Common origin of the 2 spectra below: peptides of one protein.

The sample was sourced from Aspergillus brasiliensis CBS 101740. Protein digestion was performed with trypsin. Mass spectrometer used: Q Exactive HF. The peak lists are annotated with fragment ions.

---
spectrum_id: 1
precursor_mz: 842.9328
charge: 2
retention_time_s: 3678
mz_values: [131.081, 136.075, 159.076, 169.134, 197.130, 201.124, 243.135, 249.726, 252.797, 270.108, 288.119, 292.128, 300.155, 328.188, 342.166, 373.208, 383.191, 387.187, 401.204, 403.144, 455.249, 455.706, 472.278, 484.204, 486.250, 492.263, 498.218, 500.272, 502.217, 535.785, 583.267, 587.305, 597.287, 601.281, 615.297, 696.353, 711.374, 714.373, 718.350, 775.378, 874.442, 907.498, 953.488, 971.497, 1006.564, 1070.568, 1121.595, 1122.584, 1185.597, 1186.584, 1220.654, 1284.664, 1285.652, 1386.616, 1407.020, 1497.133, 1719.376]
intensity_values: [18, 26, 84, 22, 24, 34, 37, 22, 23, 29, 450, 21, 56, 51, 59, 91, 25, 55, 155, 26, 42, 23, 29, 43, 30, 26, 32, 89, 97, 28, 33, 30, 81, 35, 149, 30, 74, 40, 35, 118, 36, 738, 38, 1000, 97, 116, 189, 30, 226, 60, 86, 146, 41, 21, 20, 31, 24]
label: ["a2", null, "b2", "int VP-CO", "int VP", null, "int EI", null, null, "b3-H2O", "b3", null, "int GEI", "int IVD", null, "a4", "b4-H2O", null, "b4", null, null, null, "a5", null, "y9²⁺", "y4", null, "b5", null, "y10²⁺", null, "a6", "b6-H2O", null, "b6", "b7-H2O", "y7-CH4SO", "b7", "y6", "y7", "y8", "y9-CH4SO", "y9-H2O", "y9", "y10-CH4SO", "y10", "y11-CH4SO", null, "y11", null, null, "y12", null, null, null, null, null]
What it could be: {"TGEIVDVPVGPEM(ox)LGR": "almost certain"}

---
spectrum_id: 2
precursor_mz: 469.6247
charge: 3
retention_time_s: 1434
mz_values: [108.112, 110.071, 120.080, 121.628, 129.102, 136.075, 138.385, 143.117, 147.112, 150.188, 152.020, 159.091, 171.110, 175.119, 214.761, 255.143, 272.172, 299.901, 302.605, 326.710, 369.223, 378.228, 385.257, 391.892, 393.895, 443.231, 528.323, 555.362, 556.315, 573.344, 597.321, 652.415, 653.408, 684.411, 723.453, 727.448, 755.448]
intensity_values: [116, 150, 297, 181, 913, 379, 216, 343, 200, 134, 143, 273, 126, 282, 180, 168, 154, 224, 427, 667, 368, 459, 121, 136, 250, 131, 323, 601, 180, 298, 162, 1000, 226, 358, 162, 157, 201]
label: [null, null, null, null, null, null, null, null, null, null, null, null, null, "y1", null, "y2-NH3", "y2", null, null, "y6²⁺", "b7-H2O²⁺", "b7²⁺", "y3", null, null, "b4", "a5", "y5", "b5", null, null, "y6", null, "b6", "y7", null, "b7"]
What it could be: {"SRAQLKAPGILPR": "almost certain"}

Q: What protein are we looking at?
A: ATP synthase subunit alpha (ASPBRDRAFT_43049, A0A1L9UJ47).

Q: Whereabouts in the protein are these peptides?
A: TGEIVDVPVGPEMLGR (48-63), SRAQLKAPGILPR (84-96).

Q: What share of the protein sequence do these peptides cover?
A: 6% of the protein: 29 of 467 residues.